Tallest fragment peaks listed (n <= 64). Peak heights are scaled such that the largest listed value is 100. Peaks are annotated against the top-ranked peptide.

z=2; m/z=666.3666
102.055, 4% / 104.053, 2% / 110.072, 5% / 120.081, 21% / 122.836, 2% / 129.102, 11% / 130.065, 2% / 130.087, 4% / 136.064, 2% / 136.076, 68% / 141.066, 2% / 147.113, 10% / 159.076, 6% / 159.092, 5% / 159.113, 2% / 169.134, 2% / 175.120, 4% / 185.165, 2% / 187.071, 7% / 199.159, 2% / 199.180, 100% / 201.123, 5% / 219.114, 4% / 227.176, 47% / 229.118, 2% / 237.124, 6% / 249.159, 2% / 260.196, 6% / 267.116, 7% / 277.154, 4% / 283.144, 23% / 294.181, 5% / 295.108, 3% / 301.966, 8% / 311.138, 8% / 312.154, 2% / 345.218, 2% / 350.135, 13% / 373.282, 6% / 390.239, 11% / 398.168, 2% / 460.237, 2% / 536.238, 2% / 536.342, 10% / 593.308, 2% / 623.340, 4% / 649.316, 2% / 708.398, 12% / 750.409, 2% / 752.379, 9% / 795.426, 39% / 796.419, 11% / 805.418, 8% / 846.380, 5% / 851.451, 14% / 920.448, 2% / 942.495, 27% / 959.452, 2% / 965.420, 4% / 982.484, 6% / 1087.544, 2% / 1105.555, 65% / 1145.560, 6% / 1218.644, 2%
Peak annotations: 120.081 = immonium F, 129.102 = y1-H2O, 130.087 = y1-NH3, 136.076 = immonium Y, 147.113 = y1, 199.180 = a2, 227.176 = b2, 249.159 = internal-IY-CO, 260.196 = y2, 277.154 = internal-IY, 283.144 = internal-YF-CO, 311.138 = internal-YF, 373.282 = y3, 390.239 = b3, 536.342 = y4, 708.398 = y6, 795.426 = y7, 942.495 = y8, 959.452 = b8, 1087.544 = y9-H2O, 1105.555 = y9, 1218.644 = y10
Sequence: LIYFSGDYLLK
Match probability: 0.99
Other possibilities: none in contention
Modifications: none
Elemental formula: C66H98N12O17
Theoretical neutral mass: 1330.7173 Da
Matched intensity: 72%
Bond coverage: 9 of 10
Precursor neutral mass: 1330.719 Da
Stretches of unproven order: G6-D7

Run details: Organism(s): Arabidopsis thaliana. Experimental condition: strain: Columbia-0; genotype: wild type. Digestion enzyme: trypsin. The instrument was Q Exactive HF, and the fragmentation method was HCD.